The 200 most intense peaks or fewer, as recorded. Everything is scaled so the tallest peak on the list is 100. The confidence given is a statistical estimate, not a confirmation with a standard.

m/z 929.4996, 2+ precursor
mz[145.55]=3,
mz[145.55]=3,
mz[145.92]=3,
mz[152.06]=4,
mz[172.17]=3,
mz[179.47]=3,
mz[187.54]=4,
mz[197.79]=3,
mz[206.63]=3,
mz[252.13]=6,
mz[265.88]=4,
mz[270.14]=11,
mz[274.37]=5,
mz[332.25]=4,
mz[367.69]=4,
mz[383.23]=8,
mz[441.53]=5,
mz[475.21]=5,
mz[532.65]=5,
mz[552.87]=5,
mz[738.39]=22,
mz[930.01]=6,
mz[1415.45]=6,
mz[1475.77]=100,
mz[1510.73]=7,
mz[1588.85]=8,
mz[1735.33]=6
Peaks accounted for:
1475.77 → y14+
738.39 → y14++
1588.85 → y15+ +L
270.14 → b3+ +APT
383.23 → b4+ +L
252.13 → b3-H2O+
Peptide call: APTLPSSTSTLQLDGLTR (0.60) / something unlisted (0.40)

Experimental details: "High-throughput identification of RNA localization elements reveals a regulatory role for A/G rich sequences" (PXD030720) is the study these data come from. The sample originates from Mus musculus. Sample details: material: RNA pull-down eluate from differentiated neuronal cell lysate; extract: desthiobiotinylated RNA affinity purification. The protein sample was treated with trypsin for digestion. Measured on Q Exactive HF. Processing: isotope clusters collapsed and converted to charge 1; other peaks left as measured.